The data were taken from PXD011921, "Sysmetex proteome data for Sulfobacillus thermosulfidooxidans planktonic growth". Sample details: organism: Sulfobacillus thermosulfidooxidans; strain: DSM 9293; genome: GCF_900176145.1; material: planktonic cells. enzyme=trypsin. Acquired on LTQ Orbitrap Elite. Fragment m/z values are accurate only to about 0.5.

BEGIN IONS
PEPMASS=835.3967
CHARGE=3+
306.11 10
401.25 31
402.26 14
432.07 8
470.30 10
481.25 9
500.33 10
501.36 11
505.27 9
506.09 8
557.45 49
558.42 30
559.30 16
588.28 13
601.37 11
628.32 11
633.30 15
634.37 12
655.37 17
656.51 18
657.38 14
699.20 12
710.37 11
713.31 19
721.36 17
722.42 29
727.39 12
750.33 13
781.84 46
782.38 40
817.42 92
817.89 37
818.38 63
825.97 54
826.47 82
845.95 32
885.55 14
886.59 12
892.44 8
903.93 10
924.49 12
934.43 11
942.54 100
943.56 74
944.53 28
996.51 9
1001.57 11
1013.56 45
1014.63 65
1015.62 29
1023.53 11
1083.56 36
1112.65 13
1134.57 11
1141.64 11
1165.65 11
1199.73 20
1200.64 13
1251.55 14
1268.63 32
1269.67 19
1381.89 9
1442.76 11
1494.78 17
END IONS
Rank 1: LVMGQVSVGAPPAYAEDWEEAER
Confidence: high, 90%
Precursor error: -0.3 ppm
Matched intensity: 30%
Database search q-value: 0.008
Residues the ladder does not order: L1-G4, Q5-V6, S7-V8, P11-Y14, D17-W18, E19-E22
Ions assigned: 633.30: y5, 934.43: y7, 1134.57: y9, 781.84: y13^2, 817.42: y14^2, 845.95: y15^2, 401.25: b4, 628.32: b6, 942.54: b10, 721.36: b15^2, 1165.65: b22^2, 924.49: b10-18, 943.56: b10 M+1